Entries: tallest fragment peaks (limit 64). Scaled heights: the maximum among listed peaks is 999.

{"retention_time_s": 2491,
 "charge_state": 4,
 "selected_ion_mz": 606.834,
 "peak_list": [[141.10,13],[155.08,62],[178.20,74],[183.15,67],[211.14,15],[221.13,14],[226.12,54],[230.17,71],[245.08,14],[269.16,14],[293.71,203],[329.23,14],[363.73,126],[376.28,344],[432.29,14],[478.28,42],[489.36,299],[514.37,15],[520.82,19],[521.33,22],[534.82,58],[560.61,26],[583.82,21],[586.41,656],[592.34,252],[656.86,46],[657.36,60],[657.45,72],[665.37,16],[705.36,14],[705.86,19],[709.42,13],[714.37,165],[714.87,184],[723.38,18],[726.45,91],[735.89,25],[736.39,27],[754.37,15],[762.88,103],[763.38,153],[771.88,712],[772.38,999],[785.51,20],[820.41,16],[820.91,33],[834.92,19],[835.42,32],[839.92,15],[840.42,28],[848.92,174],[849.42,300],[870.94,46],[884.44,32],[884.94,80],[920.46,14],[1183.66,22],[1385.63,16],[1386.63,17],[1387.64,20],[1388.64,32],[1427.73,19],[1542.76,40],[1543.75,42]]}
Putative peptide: RK[+229.1629]PDQTLDEDDPGAAPLK[+229.1629], 99%
PTMs: a TMT 6/10/11-plex tag on K2 and a TMT 6/10/11-plex tag on K18
Elemental formula: C99[13C]8H176N26[15N]2O35
Calculated monoisotopic mass: 2423.3062 Da
Share of listed intensity explained: 90%
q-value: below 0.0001
Protein: Basigin (Bsg, P18572)
Position in protein: 353-370
Measured neutral mass: 2423.307 Da
Fragment ions:
int. PG: 155.08
int. PL-CO: 183.15
int. PL: 211.14
int. PGA: 226.12
intact tag: 230.17
int. DE: 245.08
y3²⁺: 293.71
y4²⁺: 329.23
b4²⁺: 363.73
y1: 376.28
b6²⁺: 478.28
y2: 489.36
b2: 514.37
b7²⁺: 534.82
b8-NH3²⁺: 583.82
y3: 586.41
b8²⁺: 592.34
b9²⁺: 656.86
b9²⁺ isotope: 657.36
y4: 657.45
b10-H2O²⁺: 705.36
b10-NH3²⁺: 705.86
b4-NH3: 709.42
b10²⁺: 714.37
b10²⁺ isotope: 714.87
b4: 726.45
b11-H2O²⁺: 762.88
b11-H2O²⁺ isotope: 763.38
b11²⁺: 771.88
b11²⁺ isotope: 772.38
y6: 785.51
b12²⁺: 820.41
b13-H2O²⁺: 839.92
b13-H2O²⁺ isotope: 840.42
b13²⁺: 848.92
b13²⁺ isotope: 849.42
b14²⁺: 884.44
b8: 1183.66
b10: 1427.73
b11: 1542.76
b11 isotope: 1543.75

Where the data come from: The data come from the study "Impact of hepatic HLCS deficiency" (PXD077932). In terms of species, the sample is from Mus musculus. Sample details: run type: fraction series; material: liver; genotype: Hlcs floxed; time: 24 h fasted; tmt mix: eGFP-injected control and iCre-injected Hlcs liver knockout; fraction: 21. Proteins were cut into peptides with trypsin. Instrument = Orbitrap Fusion Lumos; fragmentation = HCD.